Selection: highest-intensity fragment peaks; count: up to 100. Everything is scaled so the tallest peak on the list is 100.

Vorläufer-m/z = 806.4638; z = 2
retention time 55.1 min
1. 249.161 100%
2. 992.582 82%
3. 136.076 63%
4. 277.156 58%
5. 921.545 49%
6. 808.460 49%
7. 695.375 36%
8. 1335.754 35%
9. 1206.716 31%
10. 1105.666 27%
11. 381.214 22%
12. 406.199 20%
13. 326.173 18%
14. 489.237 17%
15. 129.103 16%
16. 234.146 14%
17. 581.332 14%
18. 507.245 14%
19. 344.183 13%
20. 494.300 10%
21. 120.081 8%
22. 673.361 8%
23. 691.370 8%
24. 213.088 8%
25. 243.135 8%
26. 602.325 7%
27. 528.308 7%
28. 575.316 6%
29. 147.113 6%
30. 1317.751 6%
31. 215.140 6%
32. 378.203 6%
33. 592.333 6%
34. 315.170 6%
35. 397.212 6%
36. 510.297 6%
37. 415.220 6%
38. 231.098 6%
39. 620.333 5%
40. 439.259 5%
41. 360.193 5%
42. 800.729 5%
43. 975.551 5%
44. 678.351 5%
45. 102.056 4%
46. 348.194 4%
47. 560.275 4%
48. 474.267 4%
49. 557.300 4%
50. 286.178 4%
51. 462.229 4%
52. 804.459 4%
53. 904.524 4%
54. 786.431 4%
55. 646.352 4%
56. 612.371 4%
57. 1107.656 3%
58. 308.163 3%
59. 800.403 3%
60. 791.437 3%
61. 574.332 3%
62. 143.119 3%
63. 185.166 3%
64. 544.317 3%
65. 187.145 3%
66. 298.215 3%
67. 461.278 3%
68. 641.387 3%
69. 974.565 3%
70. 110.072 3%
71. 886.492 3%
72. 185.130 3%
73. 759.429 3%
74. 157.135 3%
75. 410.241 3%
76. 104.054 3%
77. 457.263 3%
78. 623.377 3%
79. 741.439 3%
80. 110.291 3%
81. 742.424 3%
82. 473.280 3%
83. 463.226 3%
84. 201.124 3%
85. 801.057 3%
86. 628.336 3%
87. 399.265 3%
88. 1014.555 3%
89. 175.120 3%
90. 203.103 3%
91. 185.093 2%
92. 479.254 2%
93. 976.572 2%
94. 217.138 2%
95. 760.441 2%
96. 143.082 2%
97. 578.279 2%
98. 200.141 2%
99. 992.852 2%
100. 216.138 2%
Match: YLETLALLNSLFSK, probability 0.90
Mods: none
Formula: C76H122N16O22
Calculated monoisotopic mass: 1610.8920 Da
Matched intensity: 85%
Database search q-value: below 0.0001
Protein match: Chemotaxis protein MotA (motA-3, Q728J5)
Organism: Nitratidesulfovibrio vulgaris
Residues whose order the peaks leave open: Y1-L2
Peak annotations: Imm-E = 102.056, Imm-F = 120.081, y(1)-H2O = 129.103, Imm-Y = 136.076, y(1) = 147.113, LA-CO internal = 157.135, LA internal = 185.130, TL-CO internal = 187.145, SL internal = 201.124, ET-CO internal = 203.103, ET-H2O internal = 213.088, TL internal = 215.140, y(2)-H2O = 216.138, ET internal = 231.098, y(2) = 234.146, LE internal = 243.135, a(2) = 249.161, b(2) = 277.156, TLA internal = 286.178, LAL internal = 298.215, LNS internal = 315.170, LET-H2O internal = 326.173, LET internal = 344.183, SLF internal = 348.194, a(3) = 378.203, y(3) = 381.214, TLAL internal = 399.265, b(3) = 406.199, ETLA internal = 415.220, y(8)^2 = 461.278, a(4) = 479.254, b(4)-H2O = 489.237, y(4) = 494.300, b(4) = 507.245, y(5) = 581.332, a(5) = 592.333, b(5)-H2O = 602.325, b(5) = 620.333, b(6)-H2O = 673.361, y(6)-NH3 = 678.351, b(6) = 691.370, y(6) = 695.375, y(7)-NH3 = 791.437, b(7) = 804.459, y(7) = 808.460, y(8)-NH3 = 904.524, y(8) = 921.545, y(9)-H2O = 974.565, y(9)-NH3 = 975.551, y(9) = 992.582, b(9)-NH3 = 1014.555, y(10) = 1105.666, y(11) = 1206.716, y(12)-H2O = 1317.751, y(12) = 1335.754

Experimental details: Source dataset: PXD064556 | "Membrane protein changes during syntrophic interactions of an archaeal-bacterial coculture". Organisms in this study: Nitratidesulfovibrio vulgaris str. Hildenborough and Methanococcus maripaludis S2. Conditions of this sample: material: whole cells; medium: CCMA medium, anaerobic, 37 °C; time: stationary phase. Cleaved with trypsin. The measurements used Orbitrap Exploris 480 as the mass spectrometer and HCD for fragmentation.